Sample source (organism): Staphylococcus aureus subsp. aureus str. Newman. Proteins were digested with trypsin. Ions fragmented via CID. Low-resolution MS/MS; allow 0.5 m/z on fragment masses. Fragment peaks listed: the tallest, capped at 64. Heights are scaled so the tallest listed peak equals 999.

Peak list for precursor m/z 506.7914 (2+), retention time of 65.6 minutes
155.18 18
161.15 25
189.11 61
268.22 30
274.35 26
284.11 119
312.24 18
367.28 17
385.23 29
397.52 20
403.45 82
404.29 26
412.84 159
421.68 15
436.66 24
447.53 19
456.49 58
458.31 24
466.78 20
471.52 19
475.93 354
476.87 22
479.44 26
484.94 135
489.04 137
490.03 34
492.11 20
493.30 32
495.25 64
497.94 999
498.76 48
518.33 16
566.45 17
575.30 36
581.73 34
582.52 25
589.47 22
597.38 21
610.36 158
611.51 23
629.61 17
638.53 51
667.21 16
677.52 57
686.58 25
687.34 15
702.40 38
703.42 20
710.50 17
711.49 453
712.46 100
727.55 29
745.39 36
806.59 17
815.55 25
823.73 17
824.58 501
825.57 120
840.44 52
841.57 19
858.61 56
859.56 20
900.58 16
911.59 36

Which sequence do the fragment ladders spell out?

The precursor is at m/z 506.7914, its charge is 2+, and its neutral mass is 1011.568 Da.

Beginning at water plus a proton (19.018), read the y ions from the C-terminus:
y(n) 155.18: +136.16 = an unassigned stretch
y(n) 268.22: +113.04 = L/I
y(n) 610.36: +342.14 = tentatively R + W, order unknown
y(n) 711.49: +101.13 = T
y(n) 824.58: +113.09 = L/I
y(n) 911.59: +87.01 = S
Taking the last y ion from MH+ leaves 100.99 = T

With a proton (1.007) as the starting point, the b ladder from the N-terminus reads:
b2 189.11: +188.10 = tentatively G + M, or S + T, order unknown
b4 403.45: +214.34 = tentatively D + V, or L/I + T, order unknown
b5 518.33: +114.88 = D
b7 745.39: +227.06 = tentatively A + R, or K/Q + V, or L/I + N, order unknown
b8 858.61: +113.22 = L/I
Last b ion to whole peptide (MH+, less water): 135.95 = an unassigned stretch

Reading, N- to C-terminus: TSLTD[gap 227.06]L[gap 136.16] (unresolved stretches are given as masses). Any L could be I.

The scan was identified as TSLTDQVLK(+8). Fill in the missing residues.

- QV: calculated 227.127, observed 227.06
- K(+8): calculated 136.109, observed 136.16
The whole peptide comes to 1011.569 Da, against 1011.568 measured.

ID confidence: firm
Annotation:
m/z 497.94: prec-H2O^2+
m/z 824.58: y7
m/z 711.49: y6
m/z 412.84: y7^2+
m/z 610.36: y5
m/z 825.57: y7 isotope
m/z 284.11: b3-H2O
m/z 712.46: y6 isotope
m/z 403.45: b4
m/z 189.11: b2
m/z 456.49: y8^2+
m/z 858.61: b8
m/z 840.44: b8-H2O
m/z 911.59: y8
m/z 745.39: b7
m/z 268.22: y2
m/z 385.23: b4-H2O
m/z 727.55: b7-H2O
m/z 274.35: a3
m/z 404.29: b4 isotope
m/z 161.15: a2
m/z 611.51: y5 isotope
m/z 859.56: b8 isotope
m/z 155.18: y1
m/z 518.33: b5